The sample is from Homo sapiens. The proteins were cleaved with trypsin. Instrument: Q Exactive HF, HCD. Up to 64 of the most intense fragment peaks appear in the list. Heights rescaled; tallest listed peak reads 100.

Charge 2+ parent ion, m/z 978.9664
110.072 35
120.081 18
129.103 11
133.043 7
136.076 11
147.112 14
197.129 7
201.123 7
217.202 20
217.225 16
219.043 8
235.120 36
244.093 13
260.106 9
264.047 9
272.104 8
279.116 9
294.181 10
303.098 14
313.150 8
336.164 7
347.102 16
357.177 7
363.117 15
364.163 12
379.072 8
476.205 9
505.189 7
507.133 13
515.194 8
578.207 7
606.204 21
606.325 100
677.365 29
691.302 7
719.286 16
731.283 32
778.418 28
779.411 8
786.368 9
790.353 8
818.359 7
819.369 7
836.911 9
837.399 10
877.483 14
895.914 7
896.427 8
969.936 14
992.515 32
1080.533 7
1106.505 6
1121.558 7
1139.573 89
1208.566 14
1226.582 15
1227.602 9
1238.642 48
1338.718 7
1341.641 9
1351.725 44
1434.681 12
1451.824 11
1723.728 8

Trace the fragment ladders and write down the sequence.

The precursor ion at m/z 978.9664 carries charge 2+, so its neutral mass is 1955.918 Da.

The y ions, taken from the C-terminus, build up from water plus a proton (19.018):
y1 147.112: +128.094 = K
y2 294.181: +147.069 = F
y? 606.325: +312.144 = a gap (residues unknown)
y? 677.365: +71.040 = A
y? 778.418: +101.053 = T
y? 877.483: +99.065 = V
y? 992.515: +115.032 = D
y? 1139.573: +147.058 = F
y? 1238.642: +99.069 = V
y? 1351.725: +113.083 = L/I
Remaining mass between the last y ion and MH+: 605.20 = a gap (residues unknown)

Beginning at a proton (1.007), read the b ions from the N-terminus:
b? 347.102: +346.095 = possibly C(+57.02) + W
b? 507.133: +160.031 = C(+57.02)
b? 606.204: +99.071 = V
b? 719.286: +113.082 = L/I
b? 818.359: +99.073 = V

Result: (346.095 Da)C(cam)VLVFDVTA(312.144 Da)FK, incomplete where a mass is shown. Mass does not tell L from I, so L stands for either.

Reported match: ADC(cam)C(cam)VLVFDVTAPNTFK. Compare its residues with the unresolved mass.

ADC(cam) weighs 346.095, for the gap of 346.095.
PNT weighs 312.143, for the gap of 312.144.
Its calculated mass is 1955.912 Da, and the precursor gives 1955.918.

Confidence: 99%
Marked peaks: imm F 120.08, y1-H2O 129.10, imm C(cam) 133.04, y1 147.11, int(VT) 201.12, int(C(cam)V) 260.11, y2 294.18, int(PNT) 313.15, b3 347.10, b4 507.13, a5 578.21, b5 606.20, y5 606.33, y6 677.37, b6 719.29, y7 778.42, b7 818.36, b7 isotope 819.37, y8 877.48, y9 992.52, y10-H2O 1121.56, y10 1139.57, y11 1238.64, y12 1351.73